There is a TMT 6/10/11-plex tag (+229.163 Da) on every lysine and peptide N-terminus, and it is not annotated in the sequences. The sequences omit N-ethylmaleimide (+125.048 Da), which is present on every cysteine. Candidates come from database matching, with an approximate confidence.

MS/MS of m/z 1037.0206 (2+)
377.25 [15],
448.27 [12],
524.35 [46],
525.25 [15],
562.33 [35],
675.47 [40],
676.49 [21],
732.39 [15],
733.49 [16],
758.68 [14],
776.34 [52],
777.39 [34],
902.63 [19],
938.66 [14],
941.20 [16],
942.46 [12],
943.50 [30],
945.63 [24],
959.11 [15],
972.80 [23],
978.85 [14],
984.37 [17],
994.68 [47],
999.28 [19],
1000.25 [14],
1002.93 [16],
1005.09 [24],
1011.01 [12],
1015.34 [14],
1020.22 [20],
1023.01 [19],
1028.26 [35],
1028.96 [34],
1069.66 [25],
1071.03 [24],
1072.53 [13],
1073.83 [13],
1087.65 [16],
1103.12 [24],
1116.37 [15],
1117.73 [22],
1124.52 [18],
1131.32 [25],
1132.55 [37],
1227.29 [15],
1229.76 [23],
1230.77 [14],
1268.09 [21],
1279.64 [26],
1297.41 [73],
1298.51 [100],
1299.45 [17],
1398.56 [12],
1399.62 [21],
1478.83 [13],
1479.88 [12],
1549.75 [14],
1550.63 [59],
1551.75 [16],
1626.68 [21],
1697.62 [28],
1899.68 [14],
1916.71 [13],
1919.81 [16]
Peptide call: FANLTPEEFVGDYWR
P(correct): 0.99
Runners-up: none found
Mods: only the fixed ones
Calculated monoisotopic mass: 2072.0206 Da
Precursor error: +2.9 ppm
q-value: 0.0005
From protein: FAT atypical cadherin 1 (Fat1, A0A1L1SQU7)
Organism: Mus musculus
Order not shown by the fragments: P6-E8, F9-D12, Y13-R15
Interpreted peaks:
377.25 [15] = b1+,
448.27 [12] = b2+,
524.35 [46] = y3+,
525.25 [15] = y3+ 13C,
562.33 [35] = b3+,
675.47 [40] = b4+,
676.49 [21] = b4+ 13C,
732.39 [15] = unassigned,
733.49 [16] = unassigned,
758.68 [14] = unassigned,
776.34 [52] = b5+,
777.39 [34] = b5+ 13C,
902.63 [19] = unassigned,
938.66 [14] = unassigned,
941.20 [16] = unassigned,
942.46 [12] = y7+,
943.50 [30] = unassigned,
945.63 [24] = unassigned,
959.11 [15] = unassigned,
972.80 [23] = unassigned,
978.85 [14] = unassigned,
984.37 [17] = b7-H2O+,
994.68 [47] = unassigned,
999.28 [19] = unassigned,
1000.25 [14] = unassigned,
1002.93 [16] = unassigned,
1005.09 [24] = unassigned,
1011.01 [12] = unassigned,
1015.34 [14] = unassigned,
1020.22 [20] = unassigned,
1023.01 [19] = unassigned,
1028.26 [35] = precursor-H2O++,
1028.96 [34] = precursor-NH3++,
1069.66 [25] = unassigned,
1071.03 [24] = unassigned,
1072.53 [13] = unassigned,
1073.83 [13] = unassigned,
1087.65 [16] = unassigned,
1103.12 [24] = unassigned,
1116.37 [15] = unassigned,
1117.73 [22] = unassigned,
1124.52 [18] = unassigned,
1131.32 [25] = b8+,
1132.55 [37] = unassigned,
1227.29 [15] = unassigned,
1229.76 [23] = unassigned,
1230.77 [14] = unassigned,
1268.09 [21] = unassigned,
1279.64 [26] = unassigned,
1297.41 [73] = y10+,
1298.51 [100] = unassigned,
1299.45 [17] = unassigned,
1398.56 [12] = y11+,
1399.62 [21] = unassigned,
1478.83 [13] = unassigned,
1479.88 [12] = unassigned,
1549.75 [14] = b12+,
1550.63 [59] = unassigned,
1551.75 [16] = unassigned,
1626.68 [21] = unassigned,
1697.62 [28] = unassigned,
1899.68 [14] = unassigned,
1916.71 [13] = unassigned,
1919.81 [16] = unassigned

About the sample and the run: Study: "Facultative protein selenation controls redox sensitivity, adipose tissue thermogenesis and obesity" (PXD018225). This one is from Mus musculus. Protein cleavage by trypsin. The peptide ions were fragmented by CID; the mass spectrometer was LTQ Orbitrap Velos. Fragment tolerance: 0.5 m/z.